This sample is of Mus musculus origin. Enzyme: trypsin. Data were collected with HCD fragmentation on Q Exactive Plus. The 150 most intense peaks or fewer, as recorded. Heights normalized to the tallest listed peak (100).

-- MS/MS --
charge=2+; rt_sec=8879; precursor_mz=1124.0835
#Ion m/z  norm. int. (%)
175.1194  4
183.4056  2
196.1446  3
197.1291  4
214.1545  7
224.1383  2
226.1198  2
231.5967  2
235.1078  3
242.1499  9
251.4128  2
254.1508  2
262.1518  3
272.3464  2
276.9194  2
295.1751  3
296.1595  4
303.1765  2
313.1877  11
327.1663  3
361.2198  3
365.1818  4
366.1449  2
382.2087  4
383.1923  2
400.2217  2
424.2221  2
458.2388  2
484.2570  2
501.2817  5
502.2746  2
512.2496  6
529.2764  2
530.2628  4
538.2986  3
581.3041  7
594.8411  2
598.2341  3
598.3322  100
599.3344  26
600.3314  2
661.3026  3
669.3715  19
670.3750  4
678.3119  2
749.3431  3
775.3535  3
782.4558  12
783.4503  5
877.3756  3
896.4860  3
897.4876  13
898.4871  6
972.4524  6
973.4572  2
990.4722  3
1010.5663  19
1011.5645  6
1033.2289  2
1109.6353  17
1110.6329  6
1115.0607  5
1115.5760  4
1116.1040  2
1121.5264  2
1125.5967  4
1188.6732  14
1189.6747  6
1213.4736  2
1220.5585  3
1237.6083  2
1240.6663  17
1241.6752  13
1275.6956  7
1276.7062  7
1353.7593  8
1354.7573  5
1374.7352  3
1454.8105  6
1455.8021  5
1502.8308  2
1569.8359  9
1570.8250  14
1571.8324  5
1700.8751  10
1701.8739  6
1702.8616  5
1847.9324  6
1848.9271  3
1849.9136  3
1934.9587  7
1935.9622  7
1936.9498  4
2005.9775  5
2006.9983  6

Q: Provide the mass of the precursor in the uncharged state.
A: Take the m/z, subtract 1.00728, multiply what remains by 2, and you get 2246.152 Da.

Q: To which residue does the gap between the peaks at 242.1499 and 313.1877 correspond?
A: The gap comes to 71.0378. The residue that fits is alanine (A), residue mass 71.0371.

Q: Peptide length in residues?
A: Residues: 20.

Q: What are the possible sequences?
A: QLASFMDTLMVLDLAPPTQR
Confidence: 99%

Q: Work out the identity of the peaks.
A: 175.1194 y1+, 214.1545 a2+, 224.1383 b2-H2O+, 235.1078 internal-SF, 242.1499 b2+, 295.1751 b3-H2O+, 296.1595 b3-NH3+, 303.1765 y2+, 313.1877 b3+, 327.1663 internal-PTQ, 382.2087 b4-H2O+, 383.1923 b4-NH3+, 400.2217 b4+, 424.2221 internal-PPTQ, 484.2570 y4-NH3+, 501.2817 y4+, 529.2764 b5-H2O+, 530.2628 b5-NH3+, 581.3041 y5-NH3+, 598.3322 y5+, 599.3344 y5+ iso1, 661.3026 b6-NH3+, 669.3715 y6+, 670.3750 y6+ iso1, 775.3535 b7-H2O+, 782.4558 y7+, 877.3756 b8-NH3+, 897.4876 y8+, 898.4871 y8+ iso1, 990.4722 b9-NH3+, 1010.5663 y9+, 1011.5645 y9+ iso1, 1109.6353 y10+, 1110.6329 y10+ iso1, 1115.0607 precursor-H2O++, 1115.5760 precursor-NH3++, 1220.5585 b11-NH3+, 1237.6083 b11+, 1240.6663 y11+, 1241.6752 y11+ iso1, 1353.7593 y12+, 1354.7573 y12+ iso1, 1454.8105 y13+, 1455.8021 y13+ iso1, 1569.8359 y14+, 1700.8751 y15+, 1701.8739 y15+ iso1, 1847.9324 y16+, 1848.9271 y16+ iso1, 1934.9587 y17+, 1935.9622 y17+ iso1, 1936.9498 y17+ iso2